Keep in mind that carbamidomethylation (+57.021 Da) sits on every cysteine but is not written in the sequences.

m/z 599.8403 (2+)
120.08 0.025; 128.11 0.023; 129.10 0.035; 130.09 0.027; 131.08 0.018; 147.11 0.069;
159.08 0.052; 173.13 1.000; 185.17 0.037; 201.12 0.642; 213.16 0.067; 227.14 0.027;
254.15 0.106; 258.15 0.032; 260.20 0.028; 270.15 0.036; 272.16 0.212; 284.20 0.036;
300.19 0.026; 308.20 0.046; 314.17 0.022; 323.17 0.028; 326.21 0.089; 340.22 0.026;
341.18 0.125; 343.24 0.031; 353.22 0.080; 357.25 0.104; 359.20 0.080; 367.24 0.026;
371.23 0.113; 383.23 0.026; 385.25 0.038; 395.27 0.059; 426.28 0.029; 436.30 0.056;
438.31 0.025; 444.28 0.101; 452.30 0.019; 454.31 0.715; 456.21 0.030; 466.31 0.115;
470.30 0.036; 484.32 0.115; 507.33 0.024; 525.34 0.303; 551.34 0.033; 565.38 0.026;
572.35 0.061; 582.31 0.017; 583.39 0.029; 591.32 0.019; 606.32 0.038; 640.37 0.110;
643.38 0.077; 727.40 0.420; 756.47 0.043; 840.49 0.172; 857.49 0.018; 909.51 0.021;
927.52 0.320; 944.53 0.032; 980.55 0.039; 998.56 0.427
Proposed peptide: SLASLSDAPPLK
Chance of being right: 99%
Could also be: -
PTMs: none; Theoretical neutral mass: 1197.6605 Da; Mass error: +4.6 ppm; Intensity explained: 75%; Protein: Centrosomal protein 43 (CEP43, O95684); Location: 279-290
Ions assigned: {"a2": 173.13, "y4": 454.31, "b2": 201.12, "y10": 998.56, "y7": 727.40, "y9": 927.52, "y5": 525.34, "b3": 272.16, "y8": 840.49, "b4-18": 341.18, "y6": 640.37, "b3-18": 254.15, "y3": 357.25, "b4": 359.20, "y1": 147.11, "AS internal": 159.08, "PPL internal": 308.20, "y10-18": 980.55, "LASL internal": 385.25, "y1-18": 129.10, "y2": 260.20, "y1-17": 130.09, "y3-17": 340.22, "y9-18": 909.51, "AS-28 internal": 131.08}

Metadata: The sample is from Homo sapiens. How were the ions fragmented? By HCD.